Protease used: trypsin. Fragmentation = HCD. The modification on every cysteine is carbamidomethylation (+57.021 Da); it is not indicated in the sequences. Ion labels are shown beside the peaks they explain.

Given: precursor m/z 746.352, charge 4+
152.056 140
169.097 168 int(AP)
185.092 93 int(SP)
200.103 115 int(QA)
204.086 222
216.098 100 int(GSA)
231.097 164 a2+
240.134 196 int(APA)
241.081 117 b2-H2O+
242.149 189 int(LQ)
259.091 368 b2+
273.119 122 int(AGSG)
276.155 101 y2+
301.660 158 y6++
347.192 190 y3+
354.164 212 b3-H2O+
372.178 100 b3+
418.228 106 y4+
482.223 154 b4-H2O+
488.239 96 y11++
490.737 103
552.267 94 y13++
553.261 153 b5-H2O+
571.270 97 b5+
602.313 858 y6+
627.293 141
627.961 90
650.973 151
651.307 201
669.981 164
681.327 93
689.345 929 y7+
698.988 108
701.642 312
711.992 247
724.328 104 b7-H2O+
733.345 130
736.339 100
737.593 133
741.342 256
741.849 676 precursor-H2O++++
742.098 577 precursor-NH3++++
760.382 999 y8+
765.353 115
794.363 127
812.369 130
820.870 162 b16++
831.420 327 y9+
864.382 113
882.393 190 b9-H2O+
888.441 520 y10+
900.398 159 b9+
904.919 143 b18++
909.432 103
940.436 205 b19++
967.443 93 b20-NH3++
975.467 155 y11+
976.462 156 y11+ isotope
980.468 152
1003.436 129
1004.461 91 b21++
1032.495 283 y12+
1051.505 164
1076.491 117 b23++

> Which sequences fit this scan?
EELQANGSAPAADKEEPAAAGSGAASPSAAEK (very strong)

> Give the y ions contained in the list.
y2, y3, y4, y6, y7, y8, y9, y10, y11, y12 and y13.

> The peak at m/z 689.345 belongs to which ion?
Identity of m/z 689.345: y7+ - the last 7 residues (SPSAAEK), charge 1+.